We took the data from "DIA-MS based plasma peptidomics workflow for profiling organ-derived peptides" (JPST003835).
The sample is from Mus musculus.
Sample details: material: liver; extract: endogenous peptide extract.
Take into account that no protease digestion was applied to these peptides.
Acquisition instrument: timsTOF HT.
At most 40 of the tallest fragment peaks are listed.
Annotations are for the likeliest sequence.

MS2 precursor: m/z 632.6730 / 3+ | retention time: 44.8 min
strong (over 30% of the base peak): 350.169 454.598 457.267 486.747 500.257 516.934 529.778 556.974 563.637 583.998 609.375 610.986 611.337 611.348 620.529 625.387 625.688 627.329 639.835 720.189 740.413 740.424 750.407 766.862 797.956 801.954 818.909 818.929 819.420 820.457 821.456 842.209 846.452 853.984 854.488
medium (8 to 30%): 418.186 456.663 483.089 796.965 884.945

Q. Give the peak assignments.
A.
820.457: y7
609.375: y10^2+
740.424: y12^2+
796.965: y13^2+
853.984: y14^2+
418.186: b6^2+
818.909: b13^2+
529.778: b8-18^2+
611.337: parent-64^3+

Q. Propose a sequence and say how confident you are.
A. [Acetyl]-M[Oxidation]NIFDRKINFDALLK
Probability: 99%